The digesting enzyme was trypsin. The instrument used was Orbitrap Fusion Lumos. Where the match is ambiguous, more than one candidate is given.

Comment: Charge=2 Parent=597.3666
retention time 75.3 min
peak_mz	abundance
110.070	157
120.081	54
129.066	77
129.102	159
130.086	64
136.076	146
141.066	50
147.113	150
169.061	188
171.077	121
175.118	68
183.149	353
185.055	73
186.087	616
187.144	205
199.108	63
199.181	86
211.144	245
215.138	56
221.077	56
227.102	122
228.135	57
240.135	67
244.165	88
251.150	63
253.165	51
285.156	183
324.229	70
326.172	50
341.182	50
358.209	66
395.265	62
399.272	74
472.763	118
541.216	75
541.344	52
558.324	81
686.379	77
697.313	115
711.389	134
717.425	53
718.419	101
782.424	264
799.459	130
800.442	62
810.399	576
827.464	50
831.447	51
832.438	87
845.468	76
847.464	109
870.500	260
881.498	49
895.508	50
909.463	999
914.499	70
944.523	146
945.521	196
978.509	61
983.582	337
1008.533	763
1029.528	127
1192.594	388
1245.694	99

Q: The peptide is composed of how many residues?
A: The peptide is 11 residues long.

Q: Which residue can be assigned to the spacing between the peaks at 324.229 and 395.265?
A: The gap amounts to 71.036; the matching residue is alanine (A) at residue mass 71.037.

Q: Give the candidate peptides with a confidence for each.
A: PIIALQSINPK 0.99

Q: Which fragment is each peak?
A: 147.113 y1 | 244.165 y2 | 358.209 y3 | 558.324 y5 | 686.379 y6 | 799.459 y7 | 870.500 y8 | 983.582 y9 | 211.144 b2 | 324.229 b3 | 395.265 b4 | 129.102 y1-H2O | 130.086 y1-NH3 | 341.182 y3-NH3 | 183.149 a2

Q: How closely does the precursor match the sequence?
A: The theoretical m/z is 597.3663, which gives an error of +0.6 ppm.

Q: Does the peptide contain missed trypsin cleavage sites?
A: Missed sites: 0.

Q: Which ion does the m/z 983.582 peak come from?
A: m/z 983.582 is assigned as y9, that is, the last 9 residues (IALQSINPK), charge 1+.

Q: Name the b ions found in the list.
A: b2, b3 and b4.